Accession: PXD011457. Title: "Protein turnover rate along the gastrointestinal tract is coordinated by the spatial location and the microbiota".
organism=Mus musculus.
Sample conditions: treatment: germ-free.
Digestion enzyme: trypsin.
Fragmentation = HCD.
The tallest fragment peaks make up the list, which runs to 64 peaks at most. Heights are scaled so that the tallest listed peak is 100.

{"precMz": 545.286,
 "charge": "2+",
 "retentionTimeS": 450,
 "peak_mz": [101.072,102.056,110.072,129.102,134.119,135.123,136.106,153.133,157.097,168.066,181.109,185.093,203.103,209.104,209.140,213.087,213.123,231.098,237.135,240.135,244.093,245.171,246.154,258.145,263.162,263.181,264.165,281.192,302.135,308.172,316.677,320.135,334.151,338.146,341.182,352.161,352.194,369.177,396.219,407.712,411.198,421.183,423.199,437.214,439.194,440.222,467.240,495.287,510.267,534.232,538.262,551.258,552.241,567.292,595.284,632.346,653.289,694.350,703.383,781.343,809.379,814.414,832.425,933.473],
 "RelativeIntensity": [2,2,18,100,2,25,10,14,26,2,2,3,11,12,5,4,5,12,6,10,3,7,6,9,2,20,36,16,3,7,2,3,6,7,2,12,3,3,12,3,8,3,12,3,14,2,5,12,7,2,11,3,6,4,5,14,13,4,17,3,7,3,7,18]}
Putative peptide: GVTEAHVDQK(+6.02) (prob. 0.99)
PTMs: a heavy SILAC label on K10
Molecular formula: C39[13C]6H74N14O17
Calculated monoisotopic mass: 1088.5558 Da
Matched intensity: 85%
Cleavages seen: 8 of 9
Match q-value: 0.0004
Protein: Glutamine amidotransferase-like class 1 domain-containing protein 3, mitochondrial (Gatd3, Q9D172)
Neutral mass: 1088.557 Da
Stretches of unproven order: G1-V2
Annotation:
101.072  immonium Q
102.056  immonium E
110.072  immonium H
129.102  a2
135.123  y1-H2O
136.106  y1-NH3
153.133  y1
157.097  b2
181.109  internal AH-CO
203.103  internal TE-CO
209.104  internal AH
209.140  internal HV-CO
213.087  internal TE-H2O
231.098  internal TE
237.135  internal HV
240.135  b3-H2O
244.093  internal DQ
258.145  b3
263.181  y2-H2O
264.165  y2-NH3
281.192  y2
302.135  internal TEA
308.172  internal AHV
316.677  y5(2+)
320.135  internal EAH-H2O
338.146  internal EAH
352.161  internal HVD
352.194  y6(2+)
369.177  b4-H2O
396.219  y3
407.712  y7-H2O(2+)
423.199  internal AHVD
437.214  internal EAHV
439.194  internal TEAH
467.240  y8(2+)
495.287  y4
567.292  a6
595.284  b6
632.346  y5
694.350  b7
703.383  y6
809.379  b8
814.414  y7-H2O
832.425  y7
933.473  y8